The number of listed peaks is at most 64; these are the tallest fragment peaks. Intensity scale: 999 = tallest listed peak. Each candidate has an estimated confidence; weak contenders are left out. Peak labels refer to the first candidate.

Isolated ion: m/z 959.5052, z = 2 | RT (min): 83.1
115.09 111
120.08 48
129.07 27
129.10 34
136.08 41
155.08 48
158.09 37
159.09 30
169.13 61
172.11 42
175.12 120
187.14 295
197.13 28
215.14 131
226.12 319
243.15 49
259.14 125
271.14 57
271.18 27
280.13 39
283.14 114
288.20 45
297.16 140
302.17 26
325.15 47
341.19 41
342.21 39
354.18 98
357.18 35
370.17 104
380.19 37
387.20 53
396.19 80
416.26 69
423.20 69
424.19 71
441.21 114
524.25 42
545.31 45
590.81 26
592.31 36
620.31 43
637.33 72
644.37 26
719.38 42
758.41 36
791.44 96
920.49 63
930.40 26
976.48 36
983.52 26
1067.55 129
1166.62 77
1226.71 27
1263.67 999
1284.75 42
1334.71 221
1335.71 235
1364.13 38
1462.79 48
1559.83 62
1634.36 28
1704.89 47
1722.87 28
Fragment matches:
y1 +R 175.12
y2 +L 288.20
y3 +Q 416.26
y4 +E 545.31
y5 +V 644.37
y6 +F 791.44
y7 +E 920.49
y8 +F 1067.55
y9 +V 1166.62
y10 +P 1263.67
y11 +A 1334.71
y12 +Q 1462.79
y13 +P 1559.83
b2 +TI 215.14
b3 +S 302.17
y1-NH3 158.09
y2-NH3 271.18
b2-H2O 197.13
b4-H2O 341.19
b7-H2O 637.33
a2 187.14
int GP 155.08
int PQ 226.12
int GPQ 283.14
int PQA 297.16
int GPQA 354.18
int VEQ 357.18
int SGPQ 370.17
int FEF 424.19
int PVFEF 620.31
int PVFEFV 719.38
F immonium 120.08
y11 iso1 1335.71
Putative IDs:
  TISGPQAPVFEFVEQLR	0.99
Mods: none
Chemical formula: C88H136N22O26
Theoretical neutral mass: 1916.9996 Da
Intensity explained: 73%
From protein: Fatty acid synthase (FASN, P49327)
Protein positions: 650-666
Residues whose order the peaks leave open: T1-I2

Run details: Taxon: Homo sapiens. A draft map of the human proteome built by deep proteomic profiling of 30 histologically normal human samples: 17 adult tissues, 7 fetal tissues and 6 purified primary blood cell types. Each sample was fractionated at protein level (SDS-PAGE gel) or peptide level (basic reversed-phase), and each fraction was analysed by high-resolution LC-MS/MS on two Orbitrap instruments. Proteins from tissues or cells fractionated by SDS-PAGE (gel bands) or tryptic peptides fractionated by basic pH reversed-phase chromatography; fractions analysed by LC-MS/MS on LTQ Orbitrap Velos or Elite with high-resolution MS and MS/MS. Experimental condition: clinical group: histologically normal; time: adult; material: liver; extract: basic reversed-phase peptide fractionation; method: basic reversed-phase fractionation, LTQ Orbitrap Elite; fraction: 17. Tandem mass spectra were obtained by HCD.